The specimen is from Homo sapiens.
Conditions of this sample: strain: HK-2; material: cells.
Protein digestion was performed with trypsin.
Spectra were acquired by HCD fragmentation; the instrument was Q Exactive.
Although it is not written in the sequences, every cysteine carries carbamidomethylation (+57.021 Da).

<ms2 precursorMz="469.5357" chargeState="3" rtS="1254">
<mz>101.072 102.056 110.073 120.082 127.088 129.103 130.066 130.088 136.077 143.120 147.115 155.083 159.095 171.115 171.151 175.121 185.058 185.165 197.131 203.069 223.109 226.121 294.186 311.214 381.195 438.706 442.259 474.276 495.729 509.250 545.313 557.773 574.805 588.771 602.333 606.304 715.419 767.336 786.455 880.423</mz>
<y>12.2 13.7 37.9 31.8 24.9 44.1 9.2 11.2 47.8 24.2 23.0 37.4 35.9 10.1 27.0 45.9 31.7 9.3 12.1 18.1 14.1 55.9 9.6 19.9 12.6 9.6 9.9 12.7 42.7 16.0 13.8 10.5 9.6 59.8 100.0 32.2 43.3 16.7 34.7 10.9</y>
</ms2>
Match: DDWNDREWDR
Reliability: 0.99
Modifications: none
Precursor error: +14.6 ppm
Share of listed intensity explained: 23%
Backbone bonds with an ion: 5 of 9
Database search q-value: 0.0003
Protein match: Serrate RNA effector molecule homolog (SRRT, Q9BXP5)
Residues: 36-45
Measured neutral mass: 1405.585 Da
Termini: one end was not made by the enzyme
Ions assigned:
immonium E: 102.056
immonium W: 159.095
y1: 175.121
a2: 203.069
y5^2+: 381.195
y6^2+: 438.706
y7^2+: 495.729
y8^2+: 588.771